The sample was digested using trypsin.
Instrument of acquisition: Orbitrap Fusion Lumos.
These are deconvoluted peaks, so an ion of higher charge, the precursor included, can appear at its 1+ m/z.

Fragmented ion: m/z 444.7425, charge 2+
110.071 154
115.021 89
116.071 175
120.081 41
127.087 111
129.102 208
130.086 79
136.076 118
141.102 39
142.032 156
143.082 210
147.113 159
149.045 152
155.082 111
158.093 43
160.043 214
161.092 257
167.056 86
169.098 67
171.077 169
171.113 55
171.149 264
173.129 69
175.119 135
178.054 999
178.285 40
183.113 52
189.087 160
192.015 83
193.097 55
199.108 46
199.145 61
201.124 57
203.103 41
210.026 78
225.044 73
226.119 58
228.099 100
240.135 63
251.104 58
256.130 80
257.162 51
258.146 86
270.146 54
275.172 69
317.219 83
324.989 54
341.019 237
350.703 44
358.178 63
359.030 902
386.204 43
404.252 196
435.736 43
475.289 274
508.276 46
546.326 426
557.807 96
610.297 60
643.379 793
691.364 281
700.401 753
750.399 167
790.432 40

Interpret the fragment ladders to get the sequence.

From precursor m/z 444.7425 and charge 2+, the neutral mass comes to 887.470 Da.

Start at 19.018 (water plus a proton) and follow the y series from the C-terminus:
y1 147.113: +128.095 = K
y3 317.219: +170.106 = a gap that could be A + V, or G + L/I
y4 404.252: +87.033 = S
y5 475.289: +71.037 = A
y6 546.326: +71.037 = A
y7 643.379: +97.053 = P
y8 700.401: +57.022 = G
Last y ion to whole peptide (MH+): 188.08 = a gap that could be G + M, or S + T

Sequence with mass gaps: {188.08}GPAAS{170.106}K.

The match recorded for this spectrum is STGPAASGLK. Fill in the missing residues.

ST weighs 188.080, for the gap of 188.08.
GL weighs 170.106, for the gap of 170.106.
Peptide mass: 887.471 Da (calculated).

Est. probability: 99%
Identified fragments: 147.113 y1, 317.219 y3, 404.252 y4, 475.289 y5, 546.326 y6, 643.379 y7, 700.401 y8, 350.703 y8^2, 189.087 b2, 129.102 y1-18, 130.086 y1-17, 171.077 b2-18, 228.099 b3-18, 161.092 a2, 435.736 prec-18^2, 226.119 internal GPA, 240.135 internal PAA, 256.130 internal TGP, 258.146 internal SGL